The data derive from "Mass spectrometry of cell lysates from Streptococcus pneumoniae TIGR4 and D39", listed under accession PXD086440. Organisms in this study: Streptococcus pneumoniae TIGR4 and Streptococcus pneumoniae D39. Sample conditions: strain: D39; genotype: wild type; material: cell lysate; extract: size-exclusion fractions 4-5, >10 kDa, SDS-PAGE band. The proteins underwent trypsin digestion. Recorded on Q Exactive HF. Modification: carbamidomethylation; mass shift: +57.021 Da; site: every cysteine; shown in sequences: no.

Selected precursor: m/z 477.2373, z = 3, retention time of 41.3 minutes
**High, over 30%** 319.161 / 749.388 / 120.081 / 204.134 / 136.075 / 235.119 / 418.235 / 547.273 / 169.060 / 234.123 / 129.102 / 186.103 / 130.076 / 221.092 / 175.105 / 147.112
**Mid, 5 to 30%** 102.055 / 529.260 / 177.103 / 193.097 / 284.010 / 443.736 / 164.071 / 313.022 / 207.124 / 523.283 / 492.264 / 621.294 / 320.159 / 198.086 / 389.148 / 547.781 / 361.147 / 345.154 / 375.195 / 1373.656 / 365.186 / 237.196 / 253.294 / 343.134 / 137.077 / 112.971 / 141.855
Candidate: NFGQPHPEGYRK
Estimated confidence: 0.90
Competing matches: n/a
Modifications: none | Calculated mass: 1428.6898 Da | Precursor error: +0.2 ppm | Share of listed intensity explained: 39% | Bond coverage: 4 of 11 | Source protein: Acetyl-coenzyme A carboxylase carboxyl transferase subunit alpha (accA, Q04M48) | Protein positions: 74-85 | Taxon: Streptococcus pneumoniae | Residues the ladder does not order: N1-Q4, P7-R11
Ion assignments:
ion	m/z
y1	147.112
y6	749.388
y6^2	375.195
y7^2	443.736
y8^2	492.264
y1-H2O	129.102
y9-H2O^2	547.273
y9-NH3^2	547.781
a2	234.123
imm(E)	102.055
imm(F)	120.081
imm(Y)	136.075